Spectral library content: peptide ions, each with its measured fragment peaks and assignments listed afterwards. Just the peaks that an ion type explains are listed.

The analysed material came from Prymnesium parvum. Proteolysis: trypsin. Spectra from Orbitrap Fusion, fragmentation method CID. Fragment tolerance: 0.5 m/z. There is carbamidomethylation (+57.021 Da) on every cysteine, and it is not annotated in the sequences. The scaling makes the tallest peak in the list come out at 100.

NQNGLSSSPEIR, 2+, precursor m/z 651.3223
642.77,100 = parent-H2O^2
775.37,93 = y7
514.31,72 = y4
1059.54,44 = y10
601.35,43 = y5
243.05,36 = b2
688.50,35 = y6
776.28,28 = y7 isotope
945.50,26 = y9
527.30,21 = b5
515.37,20 = y4 isotope
946.55,20 = y9 isotope
888.50,19 = y8
510.27,17 = b5-NH3
414.17,14 = b4
788.42,13 = b8
771.37,11 = b8-NH3
226.09,9 = b2-NH3
596.33,9 = b6-H2O
288.20,9 = y2
684.43,7 = b7-NH3
499.35,7 = a5
689.41,7 = y6 isotope
509.27,7 = b5-H2O
701.28,7 = b7
614.16,7 = b6
1127.47,7 = b11
889.42,6 = y8 isotope
357.12,6 = b3
528.14,6 = b5 isotope
Confidence in the match: confident, 99%